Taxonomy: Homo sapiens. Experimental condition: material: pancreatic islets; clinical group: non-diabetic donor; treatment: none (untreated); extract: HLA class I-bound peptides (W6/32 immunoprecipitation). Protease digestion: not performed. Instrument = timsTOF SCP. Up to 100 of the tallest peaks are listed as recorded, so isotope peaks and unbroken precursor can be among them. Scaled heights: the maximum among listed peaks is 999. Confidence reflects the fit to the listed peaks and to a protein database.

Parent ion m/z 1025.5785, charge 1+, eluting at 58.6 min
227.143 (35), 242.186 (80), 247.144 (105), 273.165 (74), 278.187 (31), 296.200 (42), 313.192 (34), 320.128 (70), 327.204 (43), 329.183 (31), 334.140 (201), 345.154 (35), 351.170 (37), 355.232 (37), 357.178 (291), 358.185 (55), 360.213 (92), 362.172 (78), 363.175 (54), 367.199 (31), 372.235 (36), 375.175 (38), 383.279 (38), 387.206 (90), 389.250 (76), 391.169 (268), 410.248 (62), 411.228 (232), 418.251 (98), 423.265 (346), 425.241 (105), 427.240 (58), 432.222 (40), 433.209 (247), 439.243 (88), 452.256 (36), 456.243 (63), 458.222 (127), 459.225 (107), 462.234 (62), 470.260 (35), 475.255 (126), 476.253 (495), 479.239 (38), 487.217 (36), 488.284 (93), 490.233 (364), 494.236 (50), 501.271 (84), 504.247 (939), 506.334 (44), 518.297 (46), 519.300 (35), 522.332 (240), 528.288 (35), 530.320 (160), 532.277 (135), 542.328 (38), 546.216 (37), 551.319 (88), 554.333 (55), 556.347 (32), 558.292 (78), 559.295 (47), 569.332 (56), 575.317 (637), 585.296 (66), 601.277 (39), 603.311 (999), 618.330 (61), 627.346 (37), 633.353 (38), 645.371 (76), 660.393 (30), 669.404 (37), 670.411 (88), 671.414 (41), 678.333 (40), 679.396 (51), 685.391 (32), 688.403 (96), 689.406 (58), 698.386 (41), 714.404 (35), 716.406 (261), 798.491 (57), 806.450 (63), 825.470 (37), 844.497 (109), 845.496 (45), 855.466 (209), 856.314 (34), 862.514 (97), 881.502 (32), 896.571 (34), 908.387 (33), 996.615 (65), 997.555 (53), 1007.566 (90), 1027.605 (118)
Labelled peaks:
- y3, 423.27
- y4, 522.33
- y5, 669.40
- y7, 855.47
- b4, 357.18
- b5, 504.25
- b6, 603.31
- b7, 716.41
- b8, 844.50
- b6-H2O, 585.30
- b7-H2O, 698.39
- a4, 329.18
- a5, 476.25
- a6, 575.32
- a7, 688.40
- parent-H2O, 1007.57
- internal ADF, 334.14
- internal DFV, 362.17
- internal ADFV, 433.21
- internal DFVL, 475.26
- b4 isotope, 358.19
- a7 isotope, 689.41
- b8 isotope, 845.50
Match: GIADFVLKY (99%)
Elemental formula: C50H76N10O13 | Error: +11.6 ppm | Backbone bonds with an ion: 6 of 8 | Source protein: E3 ubiquitin-protein ligase RNFT2 (RNFT2, Q96EX2) | Precursor neutral mass: 1024.571 Da | Order not shown by the fragments: G1-I2, A3-D4